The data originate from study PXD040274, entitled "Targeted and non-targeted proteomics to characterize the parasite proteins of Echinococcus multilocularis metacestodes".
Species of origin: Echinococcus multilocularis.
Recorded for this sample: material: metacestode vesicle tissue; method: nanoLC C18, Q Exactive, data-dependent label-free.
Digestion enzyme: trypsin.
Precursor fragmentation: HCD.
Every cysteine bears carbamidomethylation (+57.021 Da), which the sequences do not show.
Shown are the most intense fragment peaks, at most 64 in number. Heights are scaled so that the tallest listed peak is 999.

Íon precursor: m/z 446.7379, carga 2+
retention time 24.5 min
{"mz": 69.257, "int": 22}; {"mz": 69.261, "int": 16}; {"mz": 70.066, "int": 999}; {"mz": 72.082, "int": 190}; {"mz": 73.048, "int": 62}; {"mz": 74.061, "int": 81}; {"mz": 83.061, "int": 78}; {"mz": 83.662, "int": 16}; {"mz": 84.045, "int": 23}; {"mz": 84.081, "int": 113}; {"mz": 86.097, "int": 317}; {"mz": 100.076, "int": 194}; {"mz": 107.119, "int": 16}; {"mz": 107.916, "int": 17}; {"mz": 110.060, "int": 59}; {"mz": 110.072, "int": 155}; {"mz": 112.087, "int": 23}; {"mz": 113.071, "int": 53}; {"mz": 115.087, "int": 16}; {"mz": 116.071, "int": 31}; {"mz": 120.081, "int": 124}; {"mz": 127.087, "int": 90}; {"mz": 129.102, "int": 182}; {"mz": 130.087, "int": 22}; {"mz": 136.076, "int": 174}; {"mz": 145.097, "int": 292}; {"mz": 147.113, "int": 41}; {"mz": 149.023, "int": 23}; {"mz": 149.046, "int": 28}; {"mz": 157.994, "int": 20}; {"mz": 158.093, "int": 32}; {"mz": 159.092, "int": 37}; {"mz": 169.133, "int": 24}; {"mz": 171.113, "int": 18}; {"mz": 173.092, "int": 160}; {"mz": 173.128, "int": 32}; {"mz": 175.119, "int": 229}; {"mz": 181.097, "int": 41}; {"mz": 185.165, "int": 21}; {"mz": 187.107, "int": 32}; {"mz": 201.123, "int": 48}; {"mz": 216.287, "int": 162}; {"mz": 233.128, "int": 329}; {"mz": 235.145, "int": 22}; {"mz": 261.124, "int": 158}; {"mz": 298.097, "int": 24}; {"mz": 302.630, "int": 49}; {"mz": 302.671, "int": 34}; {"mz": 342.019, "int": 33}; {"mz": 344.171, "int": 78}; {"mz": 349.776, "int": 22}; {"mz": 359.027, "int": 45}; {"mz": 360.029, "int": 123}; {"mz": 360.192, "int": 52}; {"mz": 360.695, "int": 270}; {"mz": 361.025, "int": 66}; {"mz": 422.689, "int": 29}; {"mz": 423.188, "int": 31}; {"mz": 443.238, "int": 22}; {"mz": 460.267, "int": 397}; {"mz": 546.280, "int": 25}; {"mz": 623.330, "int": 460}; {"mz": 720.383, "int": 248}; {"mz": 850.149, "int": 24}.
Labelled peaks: y1 +R (175.119), y3 +VW (460.267), y4 +Y (623.330), y5 +P (720.383), y5(2+) (360.695), b2 +AT (173.092), y1-17 (158.093), y2-17 (344.171), y3-17 (443.238), a2 (145.097), int. PY-28 (233.128), int. PY (261.124), int. PYV (360.192), imm. P (70.066), imm. V (72.082), imm. T (74.061), imm. R-17 (112.087), imm. Y (136.076), imm. W (159.092)
Likeliest peptide: ATPYVWR
Assignment confidence: fairly confident, 95%
Molecular formula: C43H61N11O10 | Theoretical neutral mass: 891.4603 Da | Error: +1.1 ppm | Bonds covered: 4 of 6 | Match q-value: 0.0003 | Taxon: Echinococcus multilocularis